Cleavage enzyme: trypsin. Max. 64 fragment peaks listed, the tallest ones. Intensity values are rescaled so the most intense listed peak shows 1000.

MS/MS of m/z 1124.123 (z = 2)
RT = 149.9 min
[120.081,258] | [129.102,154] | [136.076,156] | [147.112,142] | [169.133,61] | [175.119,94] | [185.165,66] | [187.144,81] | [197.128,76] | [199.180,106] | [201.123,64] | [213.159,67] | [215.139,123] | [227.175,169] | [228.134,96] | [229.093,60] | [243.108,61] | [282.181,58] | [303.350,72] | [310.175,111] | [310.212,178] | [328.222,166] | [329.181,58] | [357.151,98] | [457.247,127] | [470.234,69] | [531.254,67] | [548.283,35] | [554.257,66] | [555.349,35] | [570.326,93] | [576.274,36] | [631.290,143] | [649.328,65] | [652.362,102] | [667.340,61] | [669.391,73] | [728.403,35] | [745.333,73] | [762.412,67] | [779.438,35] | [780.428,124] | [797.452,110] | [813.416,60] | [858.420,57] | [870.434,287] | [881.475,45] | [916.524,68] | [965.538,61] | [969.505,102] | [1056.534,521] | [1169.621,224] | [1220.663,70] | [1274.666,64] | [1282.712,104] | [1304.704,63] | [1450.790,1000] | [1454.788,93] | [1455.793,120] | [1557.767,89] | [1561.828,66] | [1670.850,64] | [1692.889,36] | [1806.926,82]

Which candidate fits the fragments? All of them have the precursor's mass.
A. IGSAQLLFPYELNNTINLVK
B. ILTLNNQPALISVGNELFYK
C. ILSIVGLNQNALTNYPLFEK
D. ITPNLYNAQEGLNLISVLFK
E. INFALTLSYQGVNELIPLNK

B, peptide ILTLNNQPALISVGNELFYK.

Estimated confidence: near certain, 99%
Assignments:
* 120.081 = immonium F
* 129.102 = y1-H2O
* 136.076 = immonium Y
* 147.112 = y1
* 187.144 = int(LT-CO)
* 197.128 = int(LT-H2O)
* 199.180 = a2
* 201.123 = int(IS)
* 215.139 = int(LT)
* 227.175 = b2
* 228.134 = int(LN)
* 229.093 = int(NN)
* 243.108 = int(NQ)
* 282.181 = int(PAL)
* 310.175 = y2
* 310.212 = b3-H2O
* 328.222 = b3
* 329.181 = int(TLN)
* 357.151 = int(NNQ)
* 457.247 = y3
* 470.234 = int(LNNQ)
* 555.349 = b5
* 570.326 = y4
* 652.362 = b6-NH3
* 669.391 = b6
* 779.438 = b7-H2O
* 780.428 = b7-NH3
* 797.452 = b7
* 813.416 = y6
* 870.434 = y7
* 965.538 = b9
* 969.505 = y8
* 1056.534 = y9
* 1169.621 = y10
* 1282.712 = y11
* 1450.790 = y13
* 1561.828 = y14-NH3
* 1692.889 = y15
* 1806.926 = y16
Apparently also in the isolation window: FGGSNIIEIDDLIINPEEEK [z=2] - b6 576.274, y5 631.290, y6 745.333, y7 858.420